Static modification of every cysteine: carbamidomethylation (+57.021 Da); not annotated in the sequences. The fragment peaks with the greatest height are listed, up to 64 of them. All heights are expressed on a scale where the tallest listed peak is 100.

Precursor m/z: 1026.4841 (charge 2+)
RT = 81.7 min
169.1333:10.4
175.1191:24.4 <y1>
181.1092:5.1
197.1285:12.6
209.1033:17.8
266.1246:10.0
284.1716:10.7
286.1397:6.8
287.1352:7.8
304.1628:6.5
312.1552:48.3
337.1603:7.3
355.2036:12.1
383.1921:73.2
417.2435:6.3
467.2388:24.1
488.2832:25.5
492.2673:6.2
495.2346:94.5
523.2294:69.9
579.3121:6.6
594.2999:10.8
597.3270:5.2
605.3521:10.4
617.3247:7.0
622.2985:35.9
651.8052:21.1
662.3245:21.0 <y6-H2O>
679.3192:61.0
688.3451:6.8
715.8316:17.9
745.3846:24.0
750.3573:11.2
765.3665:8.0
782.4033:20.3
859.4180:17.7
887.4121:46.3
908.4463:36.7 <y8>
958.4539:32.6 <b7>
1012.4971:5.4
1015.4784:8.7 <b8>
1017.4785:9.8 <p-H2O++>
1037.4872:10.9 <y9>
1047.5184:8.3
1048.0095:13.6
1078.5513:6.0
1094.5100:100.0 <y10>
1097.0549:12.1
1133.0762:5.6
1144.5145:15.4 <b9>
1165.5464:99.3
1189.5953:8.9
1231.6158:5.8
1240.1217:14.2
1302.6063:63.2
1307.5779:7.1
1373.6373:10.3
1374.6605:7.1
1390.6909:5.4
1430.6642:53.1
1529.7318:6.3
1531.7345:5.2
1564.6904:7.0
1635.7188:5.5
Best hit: [Formyl]-SCLQRREGEEVTGSM[Oxidation]IR (20%) / S[Formyl]CLQRREGEEVTGSM[Oxidation]IR (15%)
Observed mass: 2050.954 Da

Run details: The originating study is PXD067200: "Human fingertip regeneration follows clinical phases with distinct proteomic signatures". The sample comes from Homo sapiens. The proteins were cleaved with trypsin. Mass spectrometer used: Q Exactive HF.